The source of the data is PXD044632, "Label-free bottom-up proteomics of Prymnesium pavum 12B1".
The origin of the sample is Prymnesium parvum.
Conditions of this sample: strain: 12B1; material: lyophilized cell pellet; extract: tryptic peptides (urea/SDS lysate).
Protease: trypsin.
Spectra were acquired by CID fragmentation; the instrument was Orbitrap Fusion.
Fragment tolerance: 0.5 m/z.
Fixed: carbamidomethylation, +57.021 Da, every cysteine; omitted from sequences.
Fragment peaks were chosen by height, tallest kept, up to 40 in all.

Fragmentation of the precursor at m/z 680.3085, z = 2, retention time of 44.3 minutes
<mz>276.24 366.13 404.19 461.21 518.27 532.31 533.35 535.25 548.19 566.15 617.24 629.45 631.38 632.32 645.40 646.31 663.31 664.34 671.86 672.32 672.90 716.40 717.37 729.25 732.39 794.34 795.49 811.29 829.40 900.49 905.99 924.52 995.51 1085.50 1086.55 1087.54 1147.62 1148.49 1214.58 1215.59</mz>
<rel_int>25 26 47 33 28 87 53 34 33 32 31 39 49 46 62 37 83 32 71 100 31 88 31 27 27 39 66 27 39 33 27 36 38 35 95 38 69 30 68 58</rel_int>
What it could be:
  SYDAEYVQQTR (0.99)
Precursor mass error: -5.7 ppm | Explained intensity: 19% | Cleavages seen: 6 of 10 | Neutral mass: 1358.602 Da | Order taken from the database: S1-D3, A4-E5, T10-R11
Identified fragments:
| m/z | ion |
|---|---|
| 276.24 | y2 |
| 404.19 | y3 |
| 532.31 | y4 |
| 631.38 | y5 |
| 794.34 | y6 |
| 366.13 | b3 |
| 566.15 | b5 |
| 729.25 | b6 |
| 811.29 | b7-NH3 |